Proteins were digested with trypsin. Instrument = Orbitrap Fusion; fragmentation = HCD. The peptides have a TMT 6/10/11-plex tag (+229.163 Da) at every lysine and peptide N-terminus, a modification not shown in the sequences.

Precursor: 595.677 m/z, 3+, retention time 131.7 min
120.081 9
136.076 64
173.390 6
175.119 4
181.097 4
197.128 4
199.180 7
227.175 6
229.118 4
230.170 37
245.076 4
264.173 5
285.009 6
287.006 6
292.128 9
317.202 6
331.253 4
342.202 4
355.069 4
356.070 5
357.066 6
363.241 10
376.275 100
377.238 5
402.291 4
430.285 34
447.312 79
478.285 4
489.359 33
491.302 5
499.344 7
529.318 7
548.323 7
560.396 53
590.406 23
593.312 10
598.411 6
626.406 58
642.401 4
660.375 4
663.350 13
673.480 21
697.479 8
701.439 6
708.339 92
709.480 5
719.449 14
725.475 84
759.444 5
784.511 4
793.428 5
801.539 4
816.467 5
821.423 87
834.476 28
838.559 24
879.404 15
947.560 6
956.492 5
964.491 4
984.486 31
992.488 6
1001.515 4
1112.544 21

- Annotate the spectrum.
  376.275 [y1 +K]; 447.312 [y2 +A]; 560.396 [y3 +L]; 673.480 [y4 +L]; 801.539 [y5 +Q]; 377.238 [b1 +F]; 478.285 [b2 +T]; 593.312 [b3 +D]; 708.339 [b4 +D]; 821.423 [b5 +L]; 984.486 [b6 +Y]; 1112.544 [b7 +Q]; 430.285 [y2-17]; 784.511 [y5-17]; 793.428 [a5]; 956.492 [a6]; 199.180 [int(LL-28)]; 227.175 [int(LL)]; 229.118 [int(DL)]; 292.128 [int(YQ)]; 120.081 [immonium F]; 136.076 [immonium Y]; 230.170 [intact tag]

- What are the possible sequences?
  FTDDLYQLLAK
Confidence: almost certain, 99%
Runners-up: none close

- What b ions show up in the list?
  b1, b2, b3, b4, b5, b6 and b7.

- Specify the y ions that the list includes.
  y1, y2, y3, y4 and y5.

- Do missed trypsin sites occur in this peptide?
  Missed cleavages: none.